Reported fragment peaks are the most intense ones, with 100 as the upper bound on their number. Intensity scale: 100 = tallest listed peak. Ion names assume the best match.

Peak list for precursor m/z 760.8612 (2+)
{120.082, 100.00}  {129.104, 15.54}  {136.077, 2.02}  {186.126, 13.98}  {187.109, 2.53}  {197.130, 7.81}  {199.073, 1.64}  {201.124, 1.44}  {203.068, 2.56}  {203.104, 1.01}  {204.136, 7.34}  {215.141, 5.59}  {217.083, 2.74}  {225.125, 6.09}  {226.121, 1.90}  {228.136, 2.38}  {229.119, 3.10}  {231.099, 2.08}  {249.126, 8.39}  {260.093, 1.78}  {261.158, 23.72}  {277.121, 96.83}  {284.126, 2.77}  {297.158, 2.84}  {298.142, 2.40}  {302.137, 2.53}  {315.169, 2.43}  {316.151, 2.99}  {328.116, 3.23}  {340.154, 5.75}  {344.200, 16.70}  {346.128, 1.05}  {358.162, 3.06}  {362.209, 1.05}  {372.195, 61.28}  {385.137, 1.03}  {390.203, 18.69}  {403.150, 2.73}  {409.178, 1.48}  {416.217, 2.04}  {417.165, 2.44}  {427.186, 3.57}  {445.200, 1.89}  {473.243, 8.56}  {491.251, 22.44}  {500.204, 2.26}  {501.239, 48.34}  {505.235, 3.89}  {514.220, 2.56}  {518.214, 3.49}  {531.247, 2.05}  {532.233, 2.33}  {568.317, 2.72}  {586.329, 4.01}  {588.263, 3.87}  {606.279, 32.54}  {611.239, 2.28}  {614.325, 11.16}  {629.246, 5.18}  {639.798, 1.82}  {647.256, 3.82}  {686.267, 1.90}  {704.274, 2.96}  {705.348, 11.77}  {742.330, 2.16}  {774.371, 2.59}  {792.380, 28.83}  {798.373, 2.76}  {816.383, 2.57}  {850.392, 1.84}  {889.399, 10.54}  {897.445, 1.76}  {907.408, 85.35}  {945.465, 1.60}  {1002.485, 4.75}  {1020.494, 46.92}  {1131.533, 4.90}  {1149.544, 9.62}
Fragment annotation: 204.14 [y2 +KG], 261.16 [y3 +G], 390.20 [y4 +E], 491.25 [y5 +T], 606.28 [y6 +D], 705.35 [y7 +V], 792.38 [y8 +S], 907.41 [y9 +D], 1020.49 [y10 +I], 1149.54 [y11 +E], 225.13 [b2 +[Gln->pyro-Glu]-QL], 372.20 [b3 +F], 501.24 [b4 +E], 614.33 [b5 +I], 816.38 [b7 +DS], 1131.53 [b10 +VDT], 186.13 [y2-H2O], 187.11 [y2-NH3], 473.24 [y5-H2O], 588.26 [y6-H2O], 774.37 [y8-H2O], 889.40 [y9-H2O], 445.20 [y9-H2O 2+], 1002.49 [y10-H2O], 639.80 [y12-H2O 2+], 798.37 [b7-H2O], 897.45 [b8-H2O], 197.13 [a2], 344.20 [a3], 586.33 [a5], 199.07 [DT-H2O internal], 201.12 [ID-CO internal], 203.07 [DS internal], 203.10 [TE-CO internal], 217.08 [DT internal], 229.12 [ID internal], 231.10 [TE internal], 249.13 [FE-CO internal], 277.12 [FE internal], 284.13 [DSV-H2O internal], 297.16 [EGK-H2O internal], 298.14 [IDS-H2O internal], 302.14 [DSV internal], 315.17 [EGK internal], 316.15 [IDS internal], 328.12 [DTE-H2O internal], 340.15 [EID-H2O internal], 346.13 [DTE internal], 358.16 [EID internal], 403.15 [DTEG internal], 416.22 [TEGK internal], 417.17 [DSVD internal], 505.24 [FEID internal], 120.08 [immonium F]
Match: [Gln->pyro-Glu]-QLFEIDSVDTEGKG
Estimated confidence: firm, 99%
Mods: cyclisation to pyroglutamate on the N-terminus; Calculated mass: 1519.7042 Da; Explained intensity: 91%; Bond coverage: 11 of 13; Protein: BAG family molecular chaperone regulator 5 (BAG5, Q9UL15); Location: 49-62; Species: Homo sapiens; Precursor neutral mass: 1519.708 Da; Order not fixed by the main ion series: Q1-L2, K13-G14

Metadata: The sample material stems from Homo sapiens. For these spectra the fragmentation method was HCD.